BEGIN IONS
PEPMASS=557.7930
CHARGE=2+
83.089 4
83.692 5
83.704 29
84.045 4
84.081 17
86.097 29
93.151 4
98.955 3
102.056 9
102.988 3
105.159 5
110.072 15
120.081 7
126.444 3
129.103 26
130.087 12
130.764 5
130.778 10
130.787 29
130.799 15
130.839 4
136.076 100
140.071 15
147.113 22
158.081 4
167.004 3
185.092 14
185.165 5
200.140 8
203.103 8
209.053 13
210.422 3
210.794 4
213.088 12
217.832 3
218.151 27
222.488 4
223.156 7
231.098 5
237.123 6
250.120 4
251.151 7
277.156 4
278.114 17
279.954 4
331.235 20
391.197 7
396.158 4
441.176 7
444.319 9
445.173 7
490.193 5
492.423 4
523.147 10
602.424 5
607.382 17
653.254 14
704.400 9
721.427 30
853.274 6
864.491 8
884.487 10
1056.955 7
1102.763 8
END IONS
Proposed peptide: ETYNYLLAK
Estimated confidence: secure, 99%
Also possible: none
Mods: none
Calculated monoisotopic mass: 1113.5706 Da
Intensity explained: 60%
Bonds covered: 7 of 8
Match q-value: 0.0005
Residues the ladder does not order: E1-T2
Fragment matches: 136.076 (immonium Y), 721.427 (y6), 86.097 (immonium L/I), 218.151 (y2), 129.103 (y1-H2O), 147.113 (y1), 331.235 (y3), 84.081 (immonium K-NH3), 607.382 (y5), 278.114 (int(YN)), 653.254 (b5-H2O), 130.087 (y1-NH3), 213.088 (b2-H2O), 884.487 (y7), 444.319 (y4), 704.400 (y6-NH3), 102.056 (a1), 203.103 (a2), 200.140 (y2-H2O), 441.176 (int(YNY)), 391.197 (int(NYL)), 231.098 (b2), 490.193 (b4-H2O), 84.045 (immonium E-H2O), 250.120 (int(YN-CO)), 277.156 (int(YL))

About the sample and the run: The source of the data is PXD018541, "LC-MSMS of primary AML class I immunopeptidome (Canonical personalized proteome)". The sample is from Homo sapiens. The spectra come from peptides that were not subjected to protease digestion. Instrument for these spectra: Q Exactive HF.